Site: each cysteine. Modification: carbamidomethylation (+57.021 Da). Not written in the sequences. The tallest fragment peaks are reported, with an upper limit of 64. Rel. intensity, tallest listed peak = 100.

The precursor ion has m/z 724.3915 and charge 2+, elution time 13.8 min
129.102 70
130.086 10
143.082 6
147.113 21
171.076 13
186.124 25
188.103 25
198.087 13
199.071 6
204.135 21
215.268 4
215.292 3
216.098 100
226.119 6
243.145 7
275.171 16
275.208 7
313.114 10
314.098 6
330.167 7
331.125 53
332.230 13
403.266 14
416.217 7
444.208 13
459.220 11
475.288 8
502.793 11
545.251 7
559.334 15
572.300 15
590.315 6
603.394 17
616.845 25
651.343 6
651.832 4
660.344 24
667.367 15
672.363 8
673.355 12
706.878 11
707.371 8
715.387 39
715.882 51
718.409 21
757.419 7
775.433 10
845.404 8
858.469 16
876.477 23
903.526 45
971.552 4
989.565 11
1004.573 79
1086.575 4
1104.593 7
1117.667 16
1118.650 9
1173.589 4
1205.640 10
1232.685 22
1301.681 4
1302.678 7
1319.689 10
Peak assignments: no ion series assigned
First choice: unidentified
Observed mass: 1446.768 Da

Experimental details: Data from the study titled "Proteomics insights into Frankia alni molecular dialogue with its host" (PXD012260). Taxonomy: Frankia alni ACN14a. The sample: strain: ACN14a. Enzymatic digestion was performed using trypsin. Acquisition was done on Q Exactive.